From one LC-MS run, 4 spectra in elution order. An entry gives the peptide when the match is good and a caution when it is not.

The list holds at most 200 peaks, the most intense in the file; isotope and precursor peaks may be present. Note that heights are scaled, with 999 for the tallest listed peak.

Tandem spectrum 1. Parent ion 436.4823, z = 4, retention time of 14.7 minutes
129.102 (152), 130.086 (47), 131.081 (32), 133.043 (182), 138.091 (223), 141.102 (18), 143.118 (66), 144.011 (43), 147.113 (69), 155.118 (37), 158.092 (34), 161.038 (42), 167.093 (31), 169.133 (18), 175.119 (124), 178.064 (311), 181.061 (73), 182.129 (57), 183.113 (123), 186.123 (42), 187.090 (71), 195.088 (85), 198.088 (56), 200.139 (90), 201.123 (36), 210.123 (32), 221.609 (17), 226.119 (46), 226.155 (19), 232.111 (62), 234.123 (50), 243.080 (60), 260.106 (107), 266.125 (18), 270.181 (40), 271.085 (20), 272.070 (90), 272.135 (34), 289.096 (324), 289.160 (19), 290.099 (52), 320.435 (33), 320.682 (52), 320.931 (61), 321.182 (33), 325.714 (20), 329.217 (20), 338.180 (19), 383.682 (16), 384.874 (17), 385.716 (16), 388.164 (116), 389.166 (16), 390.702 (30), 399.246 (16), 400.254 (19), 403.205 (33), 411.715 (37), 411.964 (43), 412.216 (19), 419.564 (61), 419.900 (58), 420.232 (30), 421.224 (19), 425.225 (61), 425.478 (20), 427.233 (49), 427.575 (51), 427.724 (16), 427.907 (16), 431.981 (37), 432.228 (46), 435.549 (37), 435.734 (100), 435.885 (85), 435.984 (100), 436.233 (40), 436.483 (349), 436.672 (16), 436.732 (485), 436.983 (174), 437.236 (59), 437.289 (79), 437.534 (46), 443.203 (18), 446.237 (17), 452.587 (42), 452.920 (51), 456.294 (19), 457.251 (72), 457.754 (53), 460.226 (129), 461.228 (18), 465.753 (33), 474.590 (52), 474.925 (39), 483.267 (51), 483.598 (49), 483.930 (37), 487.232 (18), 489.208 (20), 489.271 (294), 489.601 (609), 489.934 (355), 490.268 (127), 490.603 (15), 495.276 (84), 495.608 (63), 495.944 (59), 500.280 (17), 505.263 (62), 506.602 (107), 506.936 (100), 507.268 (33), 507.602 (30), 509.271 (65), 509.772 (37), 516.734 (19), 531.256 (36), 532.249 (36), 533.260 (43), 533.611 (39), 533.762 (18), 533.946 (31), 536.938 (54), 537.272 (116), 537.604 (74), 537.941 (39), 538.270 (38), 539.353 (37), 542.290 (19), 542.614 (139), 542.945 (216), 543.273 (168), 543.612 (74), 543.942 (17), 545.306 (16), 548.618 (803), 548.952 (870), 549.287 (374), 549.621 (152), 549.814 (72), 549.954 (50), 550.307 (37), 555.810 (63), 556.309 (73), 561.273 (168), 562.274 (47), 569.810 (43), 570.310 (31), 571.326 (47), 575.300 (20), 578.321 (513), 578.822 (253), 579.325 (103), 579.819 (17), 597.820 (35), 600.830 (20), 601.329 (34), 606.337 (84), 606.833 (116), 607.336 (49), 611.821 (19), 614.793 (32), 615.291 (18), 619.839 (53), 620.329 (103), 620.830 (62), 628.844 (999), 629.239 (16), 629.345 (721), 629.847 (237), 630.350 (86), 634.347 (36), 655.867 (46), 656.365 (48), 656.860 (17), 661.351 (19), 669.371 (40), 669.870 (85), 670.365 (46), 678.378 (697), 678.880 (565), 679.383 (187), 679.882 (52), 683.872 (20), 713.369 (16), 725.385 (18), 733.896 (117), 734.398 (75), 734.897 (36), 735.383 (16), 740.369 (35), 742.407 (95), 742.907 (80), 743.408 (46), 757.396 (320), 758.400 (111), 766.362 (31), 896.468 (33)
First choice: VC[Carbamidomethyl]QVTGK[Carbamidomethyl]RPVTGNNR
Chance of being right: 90%
Fragment assignments: 175.119 (y1), 289.160 (y2), 403.205 (y3), 460.226 (y4), 561.273 (y5), 757.396 (y7), 457.251 (y8++), 549.814 (y9++), 578.321 (y10++), 628.844 (y11++), 419.564 (y11+++), 678.378 (y12++), 452.587 (y12+++), 742.407 (y13++), 495.276 (y13+++), 548.618 (y14+++), 411.715 (y14++++), 260.106 (b2), 388.164 (b3), 487.232 (b4), 542.290 (b9++), 158.092 (y1-NH3), 272.135 (y2-NH3), 443.203 (y4-NH3), 740.369 (y7-NH3), 896.468 (y8-NH3), 569.810 (y10-NH3++), 619.839 (y11-H2O++), 620.329 (y11-NH3++), 669.371 (y12-H2O++), 669.870 (y12-NH3++), 733.896 (y13-NH3++), 232.111 (a2), 431.981 (precursor-H2O++++), 432.228 (precursor-NH3++++), 436.483 (precursor++++), 183.113 (int. VT-H2O), 201.123 (int. VT), 289.096 (int. C[Carbamidomethyl]Q), 399.246 (int. GK[Carbamidomethyl]R), 133.043 (C(cam) immonium), 290.099 (int. C[Carbamidomethyl]Q isotope), 389.166 (b3 isotope), 411.964 (y14++++ isotope), 412.216 (y14++++ 2nd isotope), 419.900 (y11+++ isotope), 420.232 (y11+++ 2nd isotope), 436.732 (precursor++++ isotope), 436.983 (precursor++++ 2nd isotope), 437.236 (precursor++++ 3rd isotope), 452.920 (y12+++ isotope), 457.754 (y8++ isotope), 461.228 (y4 isotope), 495.608 (y13+++ isotope), 495.944 (y13+++ 2nd isotope), 548.952 (y14+++ isotope), 549.287 (y14+++ 2nd isotope), 549.621 (y14+++ 3rd isotope), 562.274 (y5 isotope), 570.310 (y10-NH3++ isotope), 578.822 (y10++ isotope), 579.325 (y10++ 2nd isotope), 620.830 (y11-NH3++ isotope), 629.345 (y11++ isotope), 629.847 (y11++ 2nd isotope), 630.350 (y11++ 3rd isotope), 678.880 (y12++ isotope), 679.383 (y12++ 2nd isotope), 679.882 (y12++ 3rd isotope), 734.398 (y13-NH3++ isotope), 734.897 (y13-NH3++ 2nd isotope), 742.907 (y13++ isotope), 743.408 (y13++ 2nd isotope), 758.400 (y7 isotope)

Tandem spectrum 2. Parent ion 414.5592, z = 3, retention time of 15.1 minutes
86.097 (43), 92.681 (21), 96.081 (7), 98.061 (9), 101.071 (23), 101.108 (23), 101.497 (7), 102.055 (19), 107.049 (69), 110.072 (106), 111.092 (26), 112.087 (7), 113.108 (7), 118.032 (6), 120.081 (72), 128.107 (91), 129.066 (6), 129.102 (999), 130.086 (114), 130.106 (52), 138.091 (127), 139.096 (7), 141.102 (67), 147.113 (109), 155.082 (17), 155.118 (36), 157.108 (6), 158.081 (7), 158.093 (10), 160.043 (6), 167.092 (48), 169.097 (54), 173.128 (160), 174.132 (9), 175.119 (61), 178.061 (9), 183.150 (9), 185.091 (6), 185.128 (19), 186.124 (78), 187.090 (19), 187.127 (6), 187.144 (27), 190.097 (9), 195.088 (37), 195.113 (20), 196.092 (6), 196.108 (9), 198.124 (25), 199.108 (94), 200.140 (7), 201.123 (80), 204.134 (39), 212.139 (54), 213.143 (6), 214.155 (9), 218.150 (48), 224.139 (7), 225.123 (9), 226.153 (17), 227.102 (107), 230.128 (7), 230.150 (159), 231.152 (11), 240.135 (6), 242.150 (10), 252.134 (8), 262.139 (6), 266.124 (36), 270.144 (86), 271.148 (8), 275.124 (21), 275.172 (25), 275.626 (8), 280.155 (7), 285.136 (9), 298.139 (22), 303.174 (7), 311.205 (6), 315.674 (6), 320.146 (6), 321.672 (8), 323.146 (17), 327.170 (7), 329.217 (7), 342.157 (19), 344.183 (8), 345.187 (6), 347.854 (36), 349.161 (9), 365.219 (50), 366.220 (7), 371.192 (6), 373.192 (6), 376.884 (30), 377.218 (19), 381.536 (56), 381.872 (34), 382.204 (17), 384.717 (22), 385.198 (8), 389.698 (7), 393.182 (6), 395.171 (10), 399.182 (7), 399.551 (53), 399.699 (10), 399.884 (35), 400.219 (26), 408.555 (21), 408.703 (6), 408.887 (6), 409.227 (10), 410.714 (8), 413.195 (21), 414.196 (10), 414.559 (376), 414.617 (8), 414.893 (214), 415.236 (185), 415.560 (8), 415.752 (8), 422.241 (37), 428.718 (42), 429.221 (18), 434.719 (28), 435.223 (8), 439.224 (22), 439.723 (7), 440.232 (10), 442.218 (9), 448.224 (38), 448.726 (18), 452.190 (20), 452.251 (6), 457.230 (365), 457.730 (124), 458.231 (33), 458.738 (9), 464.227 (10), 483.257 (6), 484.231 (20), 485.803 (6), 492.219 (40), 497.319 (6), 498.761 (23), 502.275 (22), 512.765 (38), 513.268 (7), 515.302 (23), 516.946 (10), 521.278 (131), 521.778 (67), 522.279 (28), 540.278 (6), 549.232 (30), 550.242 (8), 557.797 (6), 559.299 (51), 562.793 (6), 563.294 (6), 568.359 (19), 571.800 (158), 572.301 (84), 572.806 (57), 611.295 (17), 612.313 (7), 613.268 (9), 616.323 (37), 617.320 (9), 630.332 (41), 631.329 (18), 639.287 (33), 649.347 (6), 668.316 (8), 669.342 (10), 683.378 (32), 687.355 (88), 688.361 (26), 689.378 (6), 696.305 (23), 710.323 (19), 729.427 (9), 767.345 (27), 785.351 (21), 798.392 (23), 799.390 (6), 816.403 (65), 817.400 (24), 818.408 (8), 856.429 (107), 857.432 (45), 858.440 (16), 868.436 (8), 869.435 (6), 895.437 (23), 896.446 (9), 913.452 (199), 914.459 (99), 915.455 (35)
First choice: VTKPEAGH[Carbamidomethyl]FAK
Chance of being right: 65%
Other candidates: VTKPE[Carbamidomethyl]AGHFAK (prob. 10%); another sequence or form (prob. 25%)
Fragment assignments (top candidate): 147.113 (y1), 218.150 (y2), 365.219 (y3), 559.299 (y4), 280.155 (y4++), 616.323 (y5), 687.355 (y6), 344.183 (y6++), 816.403 (y7), 408.703 (y7++), 913.452 (y8), 457.230 (y8++), 521.278 (y9++), 347.854 (y9+++), 571.800 (y10++), 381.536 (y10+++), 201.123 (b2), 329.217 (b3), 683.378 (b7), 439.224 (b8++), 512.765 (b9++), 129.102 (y1-H2O), 130.086 (y1-NH3), 200.140 (y2-H2O), 798.392 (y7-H2O), 399.699 (y7-H2O++), 895.437 (y8-H2O), 448.224 (y8-H2O++), 562.793 (y10-H2O++), 311.205 (b3-H2O), 173.128 (a2), 408.555 (precursor-H2O+++), 414.559 (precursor+++), 298.139 (int. PEA), 323.146 (int. AGH[Carbamidomethyl]), 413.195 (int. H[Carbamidomethyl]FA), 452.190 (int. EAGH[Carbamidomethyl]), 696.305 (int. PEAGH[Carbamidomethyl]F), 101.108 (K immonium), 102.055 (E immonium), 110.072 (H immonium), 120.081 (F immonium), 130.106 (y1-H2O isotope), 174.132 (a2 isotope), 366.220 (y3 isotope), 381.872 (y10+++ isotope), 382.204 (y10+++ 2nd isotope), 408.887 (precursor-H2O+++ isotope), 414.196 (int. H[Carbamidomethyl]FA isotope), 414.893 (precursor+++ isotope), 439.723 (b8++ isotope), 448.726 (y8-H2O++ isotope), 457.730 (y8++ isotope), 458.231 (y8++ 2nd isotope), 513.268 (b9++ isotope), 521.778 (y9++ isotope), 522.279 (y9++ 2nd isotope), 563.294 (y10-H2O++ isotope), 572.301 (y10++ isotope), 572.806 (y10++ 2nd isotope), 688.361 (y6 isotope), 799.390 (y7-H2O isotope), 817.400 (y7 isotope), 818.408 (y7 2nd isotope), 896.446 (y8-H2O isotope), 914.459 (y8 isotope), 915.455 (y8 2nd isotope)

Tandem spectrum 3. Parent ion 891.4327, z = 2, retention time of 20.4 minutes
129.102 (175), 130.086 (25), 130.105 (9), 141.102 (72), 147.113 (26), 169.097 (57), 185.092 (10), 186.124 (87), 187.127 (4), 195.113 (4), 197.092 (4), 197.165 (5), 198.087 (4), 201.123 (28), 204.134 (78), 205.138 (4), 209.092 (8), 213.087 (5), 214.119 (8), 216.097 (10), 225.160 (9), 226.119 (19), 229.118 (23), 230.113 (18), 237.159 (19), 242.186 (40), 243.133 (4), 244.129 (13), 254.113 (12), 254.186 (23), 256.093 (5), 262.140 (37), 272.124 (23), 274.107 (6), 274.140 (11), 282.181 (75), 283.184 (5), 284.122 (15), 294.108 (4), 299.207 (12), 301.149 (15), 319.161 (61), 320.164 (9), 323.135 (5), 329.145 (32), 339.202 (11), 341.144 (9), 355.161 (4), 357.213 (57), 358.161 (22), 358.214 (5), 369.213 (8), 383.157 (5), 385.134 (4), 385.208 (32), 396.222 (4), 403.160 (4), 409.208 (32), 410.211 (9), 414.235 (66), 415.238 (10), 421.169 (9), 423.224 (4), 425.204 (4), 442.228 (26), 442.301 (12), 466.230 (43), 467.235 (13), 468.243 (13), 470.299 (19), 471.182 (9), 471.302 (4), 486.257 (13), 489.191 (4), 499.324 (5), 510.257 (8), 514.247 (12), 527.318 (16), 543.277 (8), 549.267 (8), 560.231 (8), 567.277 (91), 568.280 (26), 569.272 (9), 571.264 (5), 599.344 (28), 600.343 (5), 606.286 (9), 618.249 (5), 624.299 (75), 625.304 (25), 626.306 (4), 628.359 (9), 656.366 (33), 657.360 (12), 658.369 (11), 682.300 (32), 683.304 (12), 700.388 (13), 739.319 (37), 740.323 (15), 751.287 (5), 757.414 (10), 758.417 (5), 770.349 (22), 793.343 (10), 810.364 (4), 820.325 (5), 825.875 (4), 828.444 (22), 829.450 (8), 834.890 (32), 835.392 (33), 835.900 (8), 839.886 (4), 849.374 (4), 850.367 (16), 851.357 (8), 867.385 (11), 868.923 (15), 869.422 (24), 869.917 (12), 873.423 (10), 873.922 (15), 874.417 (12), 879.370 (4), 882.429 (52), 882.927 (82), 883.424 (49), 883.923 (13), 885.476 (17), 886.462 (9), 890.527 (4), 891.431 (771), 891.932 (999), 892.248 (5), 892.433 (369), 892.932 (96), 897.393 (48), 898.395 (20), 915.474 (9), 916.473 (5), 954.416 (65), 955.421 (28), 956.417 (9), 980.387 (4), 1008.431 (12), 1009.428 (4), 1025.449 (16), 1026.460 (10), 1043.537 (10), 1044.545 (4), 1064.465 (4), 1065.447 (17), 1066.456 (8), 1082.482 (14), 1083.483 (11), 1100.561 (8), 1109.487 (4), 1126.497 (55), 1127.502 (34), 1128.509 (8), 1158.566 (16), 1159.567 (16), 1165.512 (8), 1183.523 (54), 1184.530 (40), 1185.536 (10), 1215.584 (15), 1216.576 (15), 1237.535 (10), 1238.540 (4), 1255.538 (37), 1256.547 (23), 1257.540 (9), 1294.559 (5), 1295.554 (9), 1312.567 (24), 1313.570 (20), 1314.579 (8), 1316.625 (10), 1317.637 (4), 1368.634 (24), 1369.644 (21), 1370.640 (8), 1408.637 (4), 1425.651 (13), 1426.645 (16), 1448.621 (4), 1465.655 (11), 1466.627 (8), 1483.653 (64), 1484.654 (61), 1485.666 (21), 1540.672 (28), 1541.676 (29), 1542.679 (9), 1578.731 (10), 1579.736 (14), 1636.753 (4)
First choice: LKDLETQSQDGTFD[Carbamidomethyl]K
Chance of being right: 60%
Other candidates: LKDLETQSQDGTFDK[Carbamidomethyl] (prob. 10%); another sequence or form (prob. 30%)
Fragment assignments (top candidate): 147.113 (y1), 319.161 (y2), 466.230 (y3), 567.277 (y4), 624.299 (y5), 739.319 (y6), 867.385 (y7), 954.416 (y8), 1082.482 (y9), 1183.523 (y10), 1312.567 (y11), 1425.651 (y12), 1540.672 (y13), 834.890 (y14++), 242.186 (b2), 357.213 (b3), 470.299 (b4), 599.344 (b5), 700.388 (b6), 828.444 (b7), 915.474 (b8), 1043.537 (b9), 1158.566 (b10), 1215.584 (b11), 1316.625 (b12), 129.102 (y1-H2O), 130.086 (y1-NH3), 301.149 (y2-H2O), 549.267 (y4-H2O), 606.286 (y5-H2O), 849.374 (y7-H2O), 1064.465 (y9-H2O), 1065.447 (y9-NH3), 1165.512 (y10-H2O), 1294.559 (y11-H2O), 225.160 (b2-NH3), 339.202 (b3-H2O), 442.301 (a4), 882.429 (precursor-H2O++), 891.431 (precursor++), 358.161 (int. DLE), 403.160 (int. TFD[Carbamidomethyl]-H2O), 421.169 (int. TFD[Carbamidomethyl]), 486.257 (int. KDLE), 130.105 (y1-H2O isotope), 320.164 (y2 isotope), 358.214 (b3 isotope), 467.235 (y3 isotope), 471.302 (b4 isotope), 568.280 (y4 isotope), 600.343 (b5 isotope), 625.304 (y5 isotope), 626.306 (y5 2nd isotope), 740.323 (y6 isotope), 829.450 (b7 isotope), 835.392 (y14++ isotope), 835.900 (y14++ 2nd isotope), 882.927 (precursor-H2O++ isotope), 883.424 (precursor-H2O++ 2nd isotope), 883.923 (precursor-H2O++ 3rd isotope), 891.932 (precursor++ isotope), 892.433 (precursor++ 2nd isotope), 892.932 (precursor++ 3rd isotope), 916.473 (b8 isotope), 955.421 (y8 isotope), 956.417 (y8 2nd isotope), 1044.545 (b9 isotope), 1066.456 (y9-NH3 isotope), 1083.483 (y9 isotope), 1159.567 (b10 isotope), 1184.530 (y10 isotope), 1185.536 (y10 2nd isotope), 1313.570 (y11 isotope), 1314.579 (y11 2nd isotope), 1317.637 (b12 isotope), 1426.645 (y12 isotope), 1541.676 (y13 isotope), 1542.679 (y13 2nd isotope)

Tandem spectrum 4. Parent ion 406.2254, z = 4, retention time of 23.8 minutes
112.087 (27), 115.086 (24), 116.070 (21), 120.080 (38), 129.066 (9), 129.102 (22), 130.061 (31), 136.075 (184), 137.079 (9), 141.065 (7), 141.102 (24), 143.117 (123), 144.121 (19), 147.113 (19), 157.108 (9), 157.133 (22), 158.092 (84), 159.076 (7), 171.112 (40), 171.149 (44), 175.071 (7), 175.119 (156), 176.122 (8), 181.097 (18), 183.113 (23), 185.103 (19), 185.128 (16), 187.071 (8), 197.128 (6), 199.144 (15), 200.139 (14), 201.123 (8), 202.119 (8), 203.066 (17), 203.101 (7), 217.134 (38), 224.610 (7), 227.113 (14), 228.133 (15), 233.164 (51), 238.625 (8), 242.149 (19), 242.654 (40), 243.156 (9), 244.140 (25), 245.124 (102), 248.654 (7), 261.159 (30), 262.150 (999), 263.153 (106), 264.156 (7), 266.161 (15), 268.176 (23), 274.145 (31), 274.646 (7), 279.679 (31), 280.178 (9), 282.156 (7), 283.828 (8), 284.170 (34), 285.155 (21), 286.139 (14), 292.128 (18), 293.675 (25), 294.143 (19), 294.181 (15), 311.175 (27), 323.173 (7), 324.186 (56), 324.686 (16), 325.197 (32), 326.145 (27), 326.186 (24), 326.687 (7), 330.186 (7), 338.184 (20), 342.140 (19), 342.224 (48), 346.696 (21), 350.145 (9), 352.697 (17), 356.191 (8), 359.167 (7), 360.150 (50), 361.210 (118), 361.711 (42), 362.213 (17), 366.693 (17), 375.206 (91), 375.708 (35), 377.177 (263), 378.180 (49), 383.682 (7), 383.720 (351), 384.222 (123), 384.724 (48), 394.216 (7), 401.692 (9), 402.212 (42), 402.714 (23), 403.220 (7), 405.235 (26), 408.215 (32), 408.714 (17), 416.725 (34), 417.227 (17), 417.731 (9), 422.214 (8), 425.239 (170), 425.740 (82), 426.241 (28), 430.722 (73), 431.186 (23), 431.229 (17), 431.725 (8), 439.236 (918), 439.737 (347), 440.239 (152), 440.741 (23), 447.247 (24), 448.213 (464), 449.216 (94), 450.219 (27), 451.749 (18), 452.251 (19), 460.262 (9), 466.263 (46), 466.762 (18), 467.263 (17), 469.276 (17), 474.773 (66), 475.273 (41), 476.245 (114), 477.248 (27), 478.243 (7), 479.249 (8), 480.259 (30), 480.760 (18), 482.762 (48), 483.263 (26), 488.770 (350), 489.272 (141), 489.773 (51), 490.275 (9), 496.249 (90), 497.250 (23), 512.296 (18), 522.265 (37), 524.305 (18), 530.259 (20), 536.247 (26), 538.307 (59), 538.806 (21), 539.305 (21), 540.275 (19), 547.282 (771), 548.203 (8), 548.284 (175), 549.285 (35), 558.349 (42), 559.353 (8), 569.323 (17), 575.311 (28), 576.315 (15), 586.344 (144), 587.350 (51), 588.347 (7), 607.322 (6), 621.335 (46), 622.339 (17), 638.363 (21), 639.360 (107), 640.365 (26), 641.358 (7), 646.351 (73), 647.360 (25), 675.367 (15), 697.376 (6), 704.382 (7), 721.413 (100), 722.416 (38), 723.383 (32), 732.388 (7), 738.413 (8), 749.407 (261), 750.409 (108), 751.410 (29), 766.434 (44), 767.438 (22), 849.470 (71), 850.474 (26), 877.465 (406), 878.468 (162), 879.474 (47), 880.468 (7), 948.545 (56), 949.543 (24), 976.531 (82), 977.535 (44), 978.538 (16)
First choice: [Carbamidomethyl]-KRPFYQVVVADSR
Chance of being right: 50%
Other candidates: K[Carbamidomethyl]RPFYQVVVADSR (prob. 15%); another sequence or form (prob. 35%)
Fragment assignments (top candidate): 175.119 (y1), 262.150 (y2), 377.177 (y3), 448.213 (y4), 224.610 (y4++), 547.282 (y5), 274.145 (y5++), 646.351 (y6), 342.224 (b2), 586.344 (b4), 293.675 (b4++), 749.407 (b5), 375.206 (b5++), 877.465 (b6), 439.236 (b6++), 976.531 (b7), 488.770 (b7++), 326.186 (b7+++), 538.307 (b8++), 157.108 (y1-H2O), 158.092 (y1-NH3), 244.140 (y2-H2O), 245.124 (y2-NH3), 359.167 (y3-H2O), 360.150 (y3-NH3), 431.186 (y4-NH3), 530.259 (y5-NH3), 325.197 (b2-NH3), 569.323 (b4-NH3), 732.388 (b5-NH3), 366.693 (b5-NH3++), 430.722 (b6-NH3++), 480.259 (b7-NH3++), 558.349 (a4), 721.413 (a5), 849.470 (a6), 948.545 (a7), 143.117 (int. VA-CO), 159.076 (int. AD-CO), 171.112 (int. VA), 171.149 (int. VV-CO), 175.071 (int. DS-CO), 187.071 (int. AD), 199.144 (int. VV), 200.139 (int. QV-CO), 203.066 (int. DS), 228.133 (int. QV), 286.139 (int. VAD), 292.128 (int. YQ), 536.247 (int. PFYQ), 112.087 (R-NH3 immonium), 120.080 (F immonium), 136.075 (Y immonium), 137.079 (Y immonium isotope), 144.121 (int. VA-CO isotope), 176.122 (y1 isotope), 263.153 (y2 isotope), 264.156 (y2 2nd isotope), 274.646 (y5++ isotope), 375.708 (b5++ isotope), 378.180 (y3 isotope), 439.737 (b6++ isotope), 440.239 (b6++ 2nd isotope), 440.741 (b6++ 3rd isotope), 449.216 (y4 isotope), 450.219 (y4 2nd isotope), 480.760 (b7-NH3++ isotope), 489.272 (b7++ isotope), 489.773 (b7++ 2nd isotope), 490.275 (b7++ 3rd isotope), 538.806 (b8++ isotope), 539.305 (b8++ 2nd isotope), 548.284 (y5 isotope), 549.285 (y5 2nd isotope), 559.353 (a4 isotope), 587.350 (b4 isotope), 647.360 (y6 isotope), 722.416 (a5 isotope), 750.409 (b5 isotope), 751.410 (b5 2nd isotope), 850.474 (a6 isotope), 878.468 (b6 isotope), 879.474 (b6 2nd isotope), 949.543 (a7 isotope), 977.535 (b7 isotope), 978.538 (b7 2nd isotope)

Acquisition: Conditions of this sample: method: data-dependent acquisition. Proteolytic enzyme: trypsin. Fragmentation mode: HCD.